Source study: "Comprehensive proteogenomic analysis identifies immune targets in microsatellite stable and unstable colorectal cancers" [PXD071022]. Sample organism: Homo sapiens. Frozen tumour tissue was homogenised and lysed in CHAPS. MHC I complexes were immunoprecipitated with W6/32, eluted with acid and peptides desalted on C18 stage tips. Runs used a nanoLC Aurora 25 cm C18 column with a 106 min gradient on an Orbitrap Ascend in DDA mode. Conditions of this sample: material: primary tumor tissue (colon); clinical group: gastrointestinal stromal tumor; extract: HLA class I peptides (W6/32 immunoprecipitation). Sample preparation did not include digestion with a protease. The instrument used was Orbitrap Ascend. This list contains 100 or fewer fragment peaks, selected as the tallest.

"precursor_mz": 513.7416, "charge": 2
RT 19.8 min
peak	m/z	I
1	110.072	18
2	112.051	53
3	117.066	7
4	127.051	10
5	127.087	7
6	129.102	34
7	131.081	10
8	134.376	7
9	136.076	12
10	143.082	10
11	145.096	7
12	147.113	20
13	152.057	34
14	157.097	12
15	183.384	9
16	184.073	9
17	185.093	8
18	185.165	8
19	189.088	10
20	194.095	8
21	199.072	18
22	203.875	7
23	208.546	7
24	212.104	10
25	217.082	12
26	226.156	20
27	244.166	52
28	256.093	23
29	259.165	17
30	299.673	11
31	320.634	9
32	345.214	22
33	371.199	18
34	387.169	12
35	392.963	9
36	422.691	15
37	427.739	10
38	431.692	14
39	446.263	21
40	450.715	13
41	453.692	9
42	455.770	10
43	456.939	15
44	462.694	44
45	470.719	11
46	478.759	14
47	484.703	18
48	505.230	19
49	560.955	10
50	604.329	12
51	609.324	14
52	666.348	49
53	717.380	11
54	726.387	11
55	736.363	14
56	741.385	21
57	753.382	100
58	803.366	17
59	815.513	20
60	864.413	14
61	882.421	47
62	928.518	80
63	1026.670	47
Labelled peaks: 147.113 y1; 244.166 y2; 345.214 y3; 446.263 y4; 609.324 y5; 666.348 y6; 753.382 y7; 882.421 y8; 129.102 y1-H2O; 226.156 y2-H2O; 864.413 y8-H2O; 127.051 b2-H2O; 256.093 b3-H2O; 117.066 a2; 505.230 precursor-NH3^2; 136.076 imm Y
Putative peptide: GSESGYTTPK, almost certain
Modified residues: none | Elemental formula: C43H67N11O18 | Monoisotopic mass: 1025.4666 Da | Precursor error: +2.0 ppm | Share of listed intensity explained: 38% | Bond coverage: 8 of 9 | Residues the ladder does not order: G1-S2